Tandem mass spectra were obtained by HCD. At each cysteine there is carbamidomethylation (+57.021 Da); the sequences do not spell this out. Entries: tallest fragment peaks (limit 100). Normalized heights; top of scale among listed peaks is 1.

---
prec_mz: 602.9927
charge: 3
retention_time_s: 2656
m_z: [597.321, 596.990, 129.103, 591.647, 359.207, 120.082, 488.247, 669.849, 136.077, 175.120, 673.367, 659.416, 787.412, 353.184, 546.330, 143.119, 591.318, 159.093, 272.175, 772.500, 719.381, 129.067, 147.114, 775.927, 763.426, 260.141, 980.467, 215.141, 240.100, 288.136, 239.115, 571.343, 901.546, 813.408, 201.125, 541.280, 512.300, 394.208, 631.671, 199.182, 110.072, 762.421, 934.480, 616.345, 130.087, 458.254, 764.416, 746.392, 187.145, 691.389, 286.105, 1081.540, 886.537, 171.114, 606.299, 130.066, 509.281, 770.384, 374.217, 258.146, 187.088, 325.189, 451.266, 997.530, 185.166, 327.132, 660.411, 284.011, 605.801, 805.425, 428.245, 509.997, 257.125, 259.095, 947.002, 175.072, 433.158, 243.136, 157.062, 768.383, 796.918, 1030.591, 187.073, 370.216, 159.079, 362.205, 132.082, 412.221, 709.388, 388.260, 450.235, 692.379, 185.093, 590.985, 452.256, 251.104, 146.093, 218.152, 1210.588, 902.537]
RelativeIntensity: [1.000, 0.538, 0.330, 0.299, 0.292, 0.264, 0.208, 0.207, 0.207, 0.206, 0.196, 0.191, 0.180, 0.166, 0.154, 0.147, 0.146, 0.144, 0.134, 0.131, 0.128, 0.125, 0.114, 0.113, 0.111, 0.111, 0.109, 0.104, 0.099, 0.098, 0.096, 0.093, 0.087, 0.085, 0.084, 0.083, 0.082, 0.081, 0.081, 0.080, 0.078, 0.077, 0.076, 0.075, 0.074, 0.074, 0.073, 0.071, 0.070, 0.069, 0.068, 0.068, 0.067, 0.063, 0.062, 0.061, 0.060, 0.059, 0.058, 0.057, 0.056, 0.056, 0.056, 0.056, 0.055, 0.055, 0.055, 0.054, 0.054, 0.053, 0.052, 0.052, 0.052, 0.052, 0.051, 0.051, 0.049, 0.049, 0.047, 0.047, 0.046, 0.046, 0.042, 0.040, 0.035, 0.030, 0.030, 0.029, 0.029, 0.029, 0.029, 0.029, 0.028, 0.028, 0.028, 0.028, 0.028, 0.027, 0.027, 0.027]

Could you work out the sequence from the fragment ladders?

Precursor (3+) at m/z 602.9927: neutral mass 1805.956 Da.

y series, reading in from the C-terminus, initial value water plus a proton (19.018):
y1 175.120: +156.102 = R
y3 359.207: +184.087 = possibly P + S (order not shown)
y4 488.247: +129.040 = E
y5 616.345: +128.098 = K
y6 673.367: +57.022 = G
y7 787.412: +114.045 = N
y8 934.480: +147.068 = F
y9 1081.540: +147.060 = F
y10 1210.588: +129.048 = E
What remains between the final y ion and the whole peptide (MH+)? 596.38 = a gap of unknown composition

From the N-terminus, the b series, with one proton (1.007) as its origin:
b2 257.125: +256.118 = maybe Q + Q
b3 370.216: +113.091 = L/I

b 370.216 plus y 1210.588 differs from the neutral mass plus two protons by 227.17 = possibly K + V (order not shown)

Combined: {256.118}L{227.17}EFFNGKE{184.087}R. These steps give only the mass of each gap. Each L may be isoleucine.

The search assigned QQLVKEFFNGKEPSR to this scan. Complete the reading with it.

256.118: QQ, 256.117 by calculation
227.17: VK, 227.163 by calculation
184.087: PS, 184.085 by calculation
Peptide mass: 1805.942 Da (calculated).

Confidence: 99%
Matched peaks: {"175.120": "y1", "359.207": "y3", "488.247": "y4", "616.345": "y5", "673.367": "y6", "787.412": "y7", "394.208": "y7^2", "934.480": "y8", "1081.540": "y9", "541.280": "y9^2", "1210.588": "y10", "605.801": "y10^2", "669.849": "y11^2", "719.381": "y12^2", "775.927": "y13^2", "257.125": "b2", "370.216": "b3", "770.384": "y7-NH3", "239.115": "b2-H2O", "240.100": "b2-NH3", "353.184": "b3-NH3", "451.266": "b4-H2O", "452.256": "b4-NH3", "709.388": "b6-NH3", "428.245": "b7-H2O^2", "596.990": "precursor-H2O^3", "597.321": "precursor-NH3^3", "185.093": "int(PS)", "258.146": "int(KE)", "412.221": "int(GKEP)", "120.082": "Imm-F", "606.299": "y10^2 isotope"}